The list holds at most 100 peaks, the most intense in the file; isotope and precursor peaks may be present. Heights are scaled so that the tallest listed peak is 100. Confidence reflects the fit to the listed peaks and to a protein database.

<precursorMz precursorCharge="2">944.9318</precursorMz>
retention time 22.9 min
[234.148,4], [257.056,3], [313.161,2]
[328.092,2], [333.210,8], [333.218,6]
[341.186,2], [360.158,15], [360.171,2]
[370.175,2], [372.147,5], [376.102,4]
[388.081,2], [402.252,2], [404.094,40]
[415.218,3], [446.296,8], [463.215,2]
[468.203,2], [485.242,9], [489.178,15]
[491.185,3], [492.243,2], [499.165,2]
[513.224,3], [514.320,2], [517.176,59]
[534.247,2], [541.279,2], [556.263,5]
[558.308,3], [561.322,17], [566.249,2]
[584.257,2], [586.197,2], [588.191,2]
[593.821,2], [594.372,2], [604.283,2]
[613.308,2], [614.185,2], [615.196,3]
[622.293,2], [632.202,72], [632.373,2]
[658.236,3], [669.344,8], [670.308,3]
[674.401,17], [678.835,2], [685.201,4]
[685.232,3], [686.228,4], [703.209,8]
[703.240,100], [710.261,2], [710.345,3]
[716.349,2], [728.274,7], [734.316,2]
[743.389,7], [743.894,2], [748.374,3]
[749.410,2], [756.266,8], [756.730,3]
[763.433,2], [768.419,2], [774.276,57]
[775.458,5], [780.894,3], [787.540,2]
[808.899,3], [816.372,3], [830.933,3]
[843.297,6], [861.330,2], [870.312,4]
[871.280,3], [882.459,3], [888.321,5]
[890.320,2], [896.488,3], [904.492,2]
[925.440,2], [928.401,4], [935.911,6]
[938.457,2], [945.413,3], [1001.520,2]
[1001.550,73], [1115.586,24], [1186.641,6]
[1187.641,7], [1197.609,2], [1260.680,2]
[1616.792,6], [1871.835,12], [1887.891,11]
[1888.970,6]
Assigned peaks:
- y2 +SK, 234.148
- y3 +V, 333.210
- y4 +L, 446.296
- y5 +D, 561.322
- y6 +I, 674.401
- y7 +T, 775.458
- y8 +E, 904.492
- y9 +P, 1001.550
- y10 +N, 1115.586
- y10++, 558.308
- y11 +A, 1186.641
- y11++, 593.821
- y14++ +LDA, 743.389
- y15 +M, 1616.792
- y15++, 808.899
- b3 +C(+39.99)EM, 404.094
- b4 +L, 517.176
- b5 +D, 632.202
- b6 +A, 703.240
- b7 +A, 774.276
- b8 +N, 888.321
- b4-H2O, 499.165
- b5-H2O, 614.185
- b6-H2O, 685.232
- b7-H2O, 756.266
- b8-H2O, 870.312
- b8-NH3, 871.280
- a3, 376.102
- a4, 489.178
- parent-H2O++, 935.911
- int(MLD), 360.158
- int(DAAN), 372.147
- int(DLVS), 415.218
- int(PETID), 556.263
- int(PETIDL), 669.344
- y14++ M+1, 743.894
- y11 M+1, 1187.641
Hits: {"C(+39.99)EMLDAANPETIDLVSK": "fair"}
Neutral mass: 1887.849 Da

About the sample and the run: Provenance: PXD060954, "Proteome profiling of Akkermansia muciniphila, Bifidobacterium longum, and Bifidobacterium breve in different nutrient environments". The origin of the sample is Akkermansia muciniphila ATCC BAA-835. The proteins were cleaved with trypsin. Instrument: timsTOF Pro.